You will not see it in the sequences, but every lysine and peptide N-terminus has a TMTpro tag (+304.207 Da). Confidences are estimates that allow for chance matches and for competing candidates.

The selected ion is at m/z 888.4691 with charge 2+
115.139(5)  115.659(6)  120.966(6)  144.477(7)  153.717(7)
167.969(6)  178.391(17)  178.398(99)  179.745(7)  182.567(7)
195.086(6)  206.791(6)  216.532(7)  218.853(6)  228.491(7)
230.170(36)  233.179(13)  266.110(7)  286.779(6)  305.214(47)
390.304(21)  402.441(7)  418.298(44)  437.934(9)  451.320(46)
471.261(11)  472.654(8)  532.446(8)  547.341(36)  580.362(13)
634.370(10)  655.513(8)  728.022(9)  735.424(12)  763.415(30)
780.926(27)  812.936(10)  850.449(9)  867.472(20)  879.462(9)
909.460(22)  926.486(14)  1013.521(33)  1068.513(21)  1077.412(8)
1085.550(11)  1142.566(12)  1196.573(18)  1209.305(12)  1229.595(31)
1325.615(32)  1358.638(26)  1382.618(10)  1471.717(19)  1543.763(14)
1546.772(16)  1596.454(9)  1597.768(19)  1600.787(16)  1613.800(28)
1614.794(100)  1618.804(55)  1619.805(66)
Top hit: LESESW(diox)QEK (highly likely)
Precursor error: +0.1 ppm
Intensity explained: 39%
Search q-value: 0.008
Organism: Saccharomyces cerevisiae
Neutral mass: 1774.924 Da
Order taken from the database: none
Peak identities: 305.214 is cleaved tag | 390.304 is a1 | 418.298 is b1 | 451.320 is y1 | 547.341 is b2 | 580.362 is y2 | 634.370 is b3 | 735.424 is a4 | 763.415 is b4 | 850.449 is b5 | 879.462 is prec-H2O(2+) | 909.460 is y4-NH3 | 926.486 is y4 | 1013.521 is y5 | 1068.513 is b6 | 1142.566 is y6 | 1196.573 is b7 | 1229.595 is y7 | 1325.615 is b8 | 1358.638 is y8

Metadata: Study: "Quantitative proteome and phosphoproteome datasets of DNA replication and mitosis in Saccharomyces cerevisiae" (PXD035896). Biological source: Saccharomyces cerevisiae. Protein digestion was performed with trypsin. Precursor fragmentation: HCD.